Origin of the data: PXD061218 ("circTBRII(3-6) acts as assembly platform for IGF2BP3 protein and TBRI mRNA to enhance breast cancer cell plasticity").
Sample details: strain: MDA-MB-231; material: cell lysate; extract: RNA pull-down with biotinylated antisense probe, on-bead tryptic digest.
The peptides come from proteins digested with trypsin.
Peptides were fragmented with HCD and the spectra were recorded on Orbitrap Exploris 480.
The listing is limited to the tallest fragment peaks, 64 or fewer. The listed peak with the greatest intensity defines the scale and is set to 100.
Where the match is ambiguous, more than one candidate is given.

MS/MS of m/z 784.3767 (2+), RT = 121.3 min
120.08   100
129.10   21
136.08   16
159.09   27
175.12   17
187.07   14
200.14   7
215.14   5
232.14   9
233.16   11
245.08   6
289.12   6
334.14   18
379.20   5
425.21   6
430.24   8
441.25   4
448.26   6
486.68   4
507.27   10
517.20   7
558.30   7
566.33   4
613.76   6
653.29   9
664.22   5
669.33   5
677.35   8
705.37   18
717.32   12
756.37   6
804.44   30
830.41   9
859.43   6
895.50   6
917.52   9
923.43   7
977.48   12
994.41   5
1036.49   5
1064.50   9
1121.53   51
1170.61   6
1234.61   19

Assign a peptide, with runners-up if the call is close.
DAFLGSFLYEYSR
Reliability: confident
Alternatives: n/a

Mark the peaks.
120.08 is Imm-F | 1121.53 is y9 | 1234.61 is y10 | 334.14 is b3 | 175.12 is y1 | 136.08 is Imm-Y | 187.07 is b2 | 977.48 is y7 | 717.32 is y5 | 1064.50 is y8 | 830.41 is y6 | 425.21 is y3

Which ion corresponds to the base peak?
The signal at m/z 120.08 corresponds to Imm-F, namely the immonium ion of phenylalanine.

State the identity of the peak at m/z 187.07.
Peak m/z 187.07 -> b2: the first 2 residues (DA), charge 1+.

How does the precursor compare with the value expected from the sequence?
Compared with the calculated m/z (784.3750), the error amounts to +2.2 ppm.

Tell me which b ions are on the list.
b2 and b3.